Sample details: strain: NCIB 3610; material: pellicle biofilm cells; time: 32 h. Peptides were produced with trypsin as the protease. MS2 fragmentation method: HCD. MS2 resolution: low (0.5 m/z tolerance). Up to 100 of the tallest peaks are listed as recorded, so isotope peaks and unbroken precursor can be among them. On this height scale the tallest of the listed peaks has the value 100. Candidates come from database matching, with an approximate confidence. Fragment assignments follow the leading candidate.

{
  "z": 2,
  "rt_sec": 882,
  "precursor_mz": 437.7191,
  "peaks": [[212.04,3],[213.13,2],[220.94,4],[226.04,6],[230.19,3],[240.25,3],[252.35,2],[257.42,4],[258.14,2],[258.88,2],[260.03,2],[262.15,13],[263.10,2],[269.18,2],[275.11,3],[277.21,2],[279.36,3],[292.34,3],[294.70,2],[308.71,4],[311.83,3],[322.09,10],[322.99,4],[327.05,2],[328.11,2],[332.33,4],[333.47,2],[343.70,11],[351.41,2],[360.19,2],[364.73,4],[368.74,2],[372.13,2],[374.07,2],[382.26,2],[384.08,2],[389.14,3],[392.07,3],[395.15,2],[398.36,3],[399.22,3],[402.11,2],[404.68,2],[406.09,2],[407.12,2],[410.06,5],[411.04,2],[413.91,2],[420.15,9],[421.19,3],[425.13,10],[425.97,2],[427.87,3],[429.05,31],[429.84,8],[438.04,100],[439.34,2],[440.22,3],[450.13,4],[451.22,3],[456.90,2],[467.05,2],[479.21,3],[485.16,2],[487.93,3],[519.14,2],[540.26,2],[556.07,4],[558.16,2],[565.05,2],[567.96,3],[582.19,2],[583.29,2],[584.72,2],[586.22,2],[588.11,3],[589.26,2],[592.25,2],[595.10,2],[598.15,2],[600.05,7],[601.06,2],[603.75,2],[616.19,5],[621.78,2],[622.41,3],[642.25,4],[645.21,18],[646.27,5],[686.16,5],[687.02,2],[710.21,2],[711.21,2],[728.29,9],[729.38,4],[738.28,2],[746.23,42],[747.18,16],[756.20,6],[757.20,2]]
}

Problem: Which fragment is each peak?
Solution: 262.15 (y2 +DK) | 425.13 (y3 +Y) | 588.11 (y4 +Y) | 645.21 (y5 +G) | 746.23 (y6 +T) | 450.13 (b4) | 728.29 (b6 +YD) | 212.04 (b2-H2O) | 269.18 (b3-H2O) | 710.21 (b6-H2O) | 711.21 (b6-NH3) | 429.05 (parent-H2O 2+) | 425.97 (y3 isotope) | 646.27 (y5 isotope) | 729.38 (b6 isotope) | 747.18 (y6 isotope)

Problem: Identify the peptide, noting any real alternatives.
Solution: KTGYYDK
Chance of being right: 98%
Lower-ranked matches: -

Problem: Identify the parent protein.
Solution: tRNA nuclease WapA (wapA, Q07833), residues 349 to 355.

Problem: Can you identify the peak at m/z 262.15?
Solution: At m/z 262.15: y2, corresponding to the last 2 residues (DK), charge 1+.